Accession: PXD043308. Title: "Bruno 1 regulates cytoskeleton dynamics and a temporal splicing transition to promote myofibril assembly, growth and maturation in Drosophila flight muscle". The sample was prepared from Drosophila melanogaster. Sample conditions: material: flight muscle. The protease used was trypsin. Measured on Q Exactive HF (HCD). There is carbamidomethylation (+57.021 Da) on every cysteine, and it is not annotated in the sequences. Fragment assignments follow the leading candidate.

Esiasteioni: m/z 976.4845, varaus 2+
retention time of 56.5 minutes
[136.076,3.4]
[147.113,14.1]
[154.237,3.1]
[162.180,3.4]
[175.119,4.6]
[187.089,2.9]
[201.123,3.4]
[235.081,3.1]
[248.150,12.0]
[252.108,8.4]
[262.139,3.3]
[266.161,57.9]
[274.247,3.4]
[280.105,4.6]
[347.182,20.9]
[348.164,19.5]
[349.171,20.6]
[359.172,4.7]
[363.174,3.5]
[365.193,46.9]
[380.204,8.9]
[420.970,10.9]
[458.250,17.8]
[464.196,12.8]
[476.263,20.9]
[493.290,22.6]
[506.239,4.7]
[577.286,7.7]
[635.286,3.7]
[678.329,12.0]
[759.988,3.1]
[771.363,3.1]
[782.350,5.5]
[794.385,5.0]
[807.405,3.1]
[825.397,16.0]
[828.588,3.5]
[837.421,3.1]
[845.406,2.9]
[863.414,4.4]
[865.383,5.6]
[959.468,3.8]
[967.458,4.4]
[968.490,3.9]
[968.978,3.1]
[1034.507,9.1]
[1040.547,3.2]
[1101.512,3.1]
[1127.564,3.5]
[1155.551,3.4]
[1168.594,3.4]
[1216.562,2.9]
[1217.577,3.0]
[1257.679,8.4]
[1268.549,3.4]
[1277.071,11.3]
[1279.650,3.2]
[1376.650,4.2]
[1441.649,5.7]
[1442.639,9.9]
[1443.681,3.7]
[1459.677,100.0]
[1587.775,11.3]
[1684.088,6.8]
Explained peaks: 147.113 -> y1, 252.108 -> internal NH, 262.139 -> y2, 266.161 -> internal HK, 347.182 -> b3-18, 348.164 -> b3-17, 349.171 -> y3, 359.172 -> internal PFN, 365.193 -> b3, 380.204 -> internal NHK, 464.196 -> y4, 476.263 -> b4-17, 493.290 -> b4, 506.239 -> internal PFNF, 577.286 -> y5, 635.286 -> internal PFNFE, 678.329 -> y6, 782.350 -> internal PFNFEF, 794.385 -> y13^2, 825.397 -> y7, 1101.512 -> y9, 1127.564 -> b9, 1441.649 -> y12-18, 1442.639 -> y12-17, 1459.677 -> y12, 1587.775 -> y13
Top candidate: LNHKPFNFEFTIDSDK
Match confidence: 99%
PTMs: none; Molecular formula: C90H130N22O27; Theoretical neutral mass: 1950.9476 Da; Error: +3.5 ppm; Bond coverage: 10 of 15; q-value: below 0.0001; Source protein: Larval serum protein 1 gamma chain (Lsp1gamma, P11997); Position in protein: 559-574; Taxon: Drosophila melanogaster; Precursor neutral mass: 1950.954 Da; Residues the ladder does not order: L1-H3, P5-N7, F8-E9